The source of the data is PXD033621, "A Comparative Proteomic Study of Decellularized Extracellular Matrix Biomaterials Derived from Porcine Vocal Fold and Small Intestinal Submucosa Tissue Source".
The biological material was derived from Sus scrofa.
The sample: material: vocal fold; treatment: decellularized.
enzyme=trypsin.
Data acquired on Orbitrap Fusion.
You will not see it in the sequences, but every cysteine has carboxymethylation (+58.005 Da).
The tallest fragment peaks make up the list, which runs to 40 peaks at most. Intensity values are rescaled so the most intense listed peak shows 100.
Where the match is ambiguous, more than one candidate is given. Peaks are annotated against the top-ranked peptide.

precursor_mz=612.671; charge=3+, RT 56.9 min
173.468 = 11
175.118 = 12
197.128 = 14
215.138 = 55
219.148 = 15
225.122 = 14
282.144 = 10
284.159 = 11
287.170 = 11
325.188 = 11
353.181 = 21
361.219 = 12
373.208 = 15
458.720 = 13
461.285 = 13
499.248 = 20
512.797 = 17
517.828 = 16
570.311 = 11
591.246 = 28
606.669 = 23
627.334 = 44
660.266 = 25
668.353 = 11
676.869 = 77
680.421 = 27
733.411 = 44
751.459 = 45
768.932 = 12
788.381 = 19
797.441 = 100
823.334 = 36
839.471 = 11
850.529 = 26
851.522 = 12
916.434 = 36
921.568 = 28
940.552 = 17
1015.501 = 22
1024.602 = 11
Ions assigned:
175.118	y1 +R
361.219	y3 +SV
839.471	y7
1024.602	y9 +GK
512.797	y9^2+
570.311	y10^2+ +D
627.334	y11^2+ +N
676.869	y12^2+ +V
733.411	y13^2+ +I
768.932	y14^2+ +A
797.441	y15^2+ +G
668.353	y12-NH3^2+
225.122	b2-H2O
282.144	b3-H2O
353.181	b4-H2O
215.138	a2
606.669	parent-H2O^3+
Candidate sequences:
1) EIGAIVNDGKDHLISVR, 0.99
Formula: C79H134N24O26 | Calculated monoisotopic mass: 1834.9901 Da | Share of listed intensity explained: 51% | Neutral mass: 1834.991 Da | Residues whose order the peaks leave open: E1-I2, G9-K10, D11-I14, S15-V16